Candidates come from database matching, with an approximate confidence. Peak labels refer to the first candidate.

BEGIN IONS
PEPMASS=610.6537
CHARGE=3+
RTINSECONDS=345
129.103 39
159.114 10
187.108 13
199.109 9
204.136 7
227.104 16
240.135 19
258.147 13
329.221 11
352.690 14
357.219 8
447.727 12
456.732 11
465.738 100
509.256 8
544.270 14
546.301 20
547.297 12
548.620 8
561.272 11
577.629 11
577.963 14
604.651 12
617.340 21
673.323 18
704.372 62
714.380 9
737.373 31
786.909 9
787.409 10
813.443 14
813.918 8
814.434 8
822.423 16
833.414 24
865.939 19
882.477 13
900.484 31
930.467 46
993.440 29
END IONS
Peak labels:
ion	m/z
y2	204.136
y5	546.301
y6	617.340
y7	704.372
y7^2	352.690
y8	833.414
y9	930.467
y9^2	465.738
y10^2	509.256
y14^2	673.323
y15^2	737.373
y16^2	786.909
y17^2	822.423
y17^3	548.620
y18^2	865.939
y18^3	577.629
b2	187.108
b3	258.147
b4	357.219
b9	813.443
b10	900.484
b17^2	813.918
y1-H2O	129.103
y9-H2O^2	456.732
b3-H2O	240.135
b10-H2O	882.477
a2	159.114
a4	329.221
p-H2O^3	604.651
int. PE-CO	199.109
int. PE	227.104
y18^3+i	577.963
y16^2+i	787.409
Ranked matches: {"VSAVKAEAGSPESAGREGK": "very strong"}
Formula: C75H128N24O29 | Calculated monoisotopic mass: 1828.9279 Da | Measured neutral mass: 1828.939 Da | Order not shown by the fragments: A6-G9, G15-E17, G18-K19

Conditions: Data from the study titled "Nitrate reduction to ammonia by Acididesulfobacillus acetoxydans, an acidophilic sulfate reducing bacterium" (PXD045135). This one is from Acididesulfobacillus acetoxydans. Experimental condition: strain: DSM 29876; material: cells; medium: anoxic basal medium with glycerol and yeast extract; time: mid-exponential phase; treatment: nitrate as electron acceptor (20 mM nitrate). The proteins underwent trypsin digestion. The spectra come from Orbitrap Exploris 480, and fragmentation was by HCD.